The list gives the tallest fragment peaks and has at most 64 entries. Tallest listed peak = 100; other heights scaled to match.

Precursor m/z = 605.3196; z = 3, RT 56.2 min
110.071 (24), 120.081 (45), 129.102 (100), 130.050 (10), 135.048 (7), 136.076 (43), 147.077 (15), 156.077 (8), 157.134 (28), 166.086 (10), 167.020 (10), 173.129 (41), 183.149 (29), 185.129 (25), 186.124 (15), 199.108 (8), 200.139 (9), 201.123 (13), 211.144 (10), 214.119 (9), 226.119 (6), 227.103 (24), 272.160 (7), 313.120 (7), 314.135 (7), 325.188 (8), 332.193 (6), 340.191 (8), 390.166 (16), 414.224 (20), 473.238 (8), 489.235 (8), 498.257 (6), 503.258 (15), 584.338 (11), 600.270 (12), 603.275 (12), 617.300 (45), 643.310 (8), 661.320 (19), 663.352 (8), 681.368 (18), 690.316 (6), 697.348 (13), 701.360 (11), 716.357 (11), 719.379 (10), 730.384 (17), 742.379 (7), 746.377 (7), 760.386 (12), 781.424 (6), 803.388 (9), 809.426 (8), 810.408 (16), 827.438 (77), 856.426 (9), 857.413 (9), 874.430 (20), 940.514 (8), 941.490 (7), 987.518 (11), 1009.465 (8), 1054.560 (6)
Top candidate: LASPEYVNLPINGNGKQ
Probability: 0.99
Explained intensity: 59%
Bonds covered: 12 of 16
Organism: Homo sapiens
Residues the ladder does not order: L1-A2, P4-E5, G13-N14, G15-K16
Fragment matches:
- 130.050: y1-17
- 136.076: imm(Y)
- 147.077: y1
- 157.134: a2
- 183.149: LP-28 internal
- 185.129: b2
- 186.124: GK internal
- 199.108: PE-28 internal
- 211.144: LP internal
- 214.119: VN internal
- 227.103: PE internal
- 272.160: b3
- 314.135: SPE internal
- 325.188: NLP internal
- 332.193: y3
- 390.166: PEY internal
- 414.224: y8^2
- 489.235: PEYV internal
- 498.257: b5
- 503.258: y5
- 600.270: y6-17
- 603.275: PEYVN internal
- 617.300: y6
- 643.310: b6-18
- 661.320: b6
- 716.357: PEYVNL internal
- 730.384: y7
- 742.379: b7-18
- 760.386: b7
- 810.408: y8-17
- 827.438: y8
- 856.426: b8-18
- 857.413: b8-17
- 874.430: b8
- 940.514: y9
- 987.518: b9
- 1054.560: y10

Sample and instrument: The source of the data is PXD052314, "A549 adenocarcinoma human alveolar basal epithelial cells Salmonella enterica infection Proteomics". The study covers Escherichia coli and Homo sapiens. Experimental condition: strain: A549; material: cells. Was there a digestion step? No, the peptides were measured without protease treatment. Tandem mass spectra were obtained on Orbitrap Exploris 480 by means of HCD fragmentation.